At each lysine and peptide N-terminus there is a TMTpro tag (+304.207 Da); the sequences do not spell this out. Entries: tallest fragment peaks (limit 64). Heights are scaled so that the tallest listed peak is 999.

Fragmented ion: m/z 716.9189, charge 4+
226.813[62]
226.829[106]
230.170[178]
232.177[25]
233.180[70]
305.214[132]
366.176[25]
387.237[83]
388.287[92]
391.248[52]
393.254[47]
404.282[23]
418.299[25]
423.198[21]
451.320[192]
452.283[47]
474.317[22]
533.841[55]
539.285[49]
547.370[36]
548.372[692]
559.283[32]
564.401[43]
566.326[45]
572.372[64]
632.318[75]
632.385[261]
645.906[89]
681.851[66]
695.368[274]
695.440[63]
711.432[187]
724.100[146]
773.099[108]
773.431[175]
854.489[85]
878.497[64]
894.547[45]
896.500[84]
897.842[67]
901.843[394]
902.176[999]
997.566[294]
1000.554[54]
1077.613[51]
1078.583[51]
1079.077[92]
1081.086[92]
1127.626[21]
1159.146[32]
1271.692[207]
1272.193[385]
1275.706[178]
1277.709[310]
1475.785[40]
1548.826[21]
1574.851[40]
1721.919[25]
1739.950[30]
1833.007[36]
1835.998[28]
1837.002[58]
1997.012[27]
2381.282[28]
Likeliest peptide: FNEPERGEVIVFKYPK 0.99
Mods: only the fixed ones
Monoisotopic mass: 2863.6418 Da
Precursor error: +1.6 ppm
Intensity explained: 36%
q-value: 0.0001
Source protein: Signal peptidase I (lepB, Q6MPK1)
Protein positions: 80-95
Species: Bdellovibrio bacteriovorus
Annotated peaks: 305.214 = tag ion, 451.320 = y1, 452.283 = b1, 539.285 = b6^2+, 548.372 = y2, 559.283 = b7-17^2+, 566.326 = b2, 572.372 = y4^2+, 632.318 = b8^2+, 645.906 = y5^2+, 681.851 = b9^2+, 695.368 = b3, 695.440 = y6^2+, 711.432 = y3, 724.100 = y13^3+, 773.099 = b14^3+, 773.431 = b14^3+ 13C, 894.547 = y10^2+, 1077.613 = b13^2+, 1159.146 = b14^2+, 1475.785 = b10, 1574.851 = b11, 1721.919 = b12

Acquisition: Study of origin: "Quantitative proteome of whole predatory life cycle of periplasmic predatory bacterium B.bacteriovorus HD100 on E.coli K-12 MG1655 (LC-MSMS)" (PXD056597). The specimen is from Bdellovibrio bacteriovorus HD100. Sample conditions: strain: HD100 and K-12 MG1655; material: cell pellet; genotype: wild type; medium: Ca/HEPES buffer. The proteins had been digested by trypsin. Analysis was carried out on Orbitrap Fusion Lumos.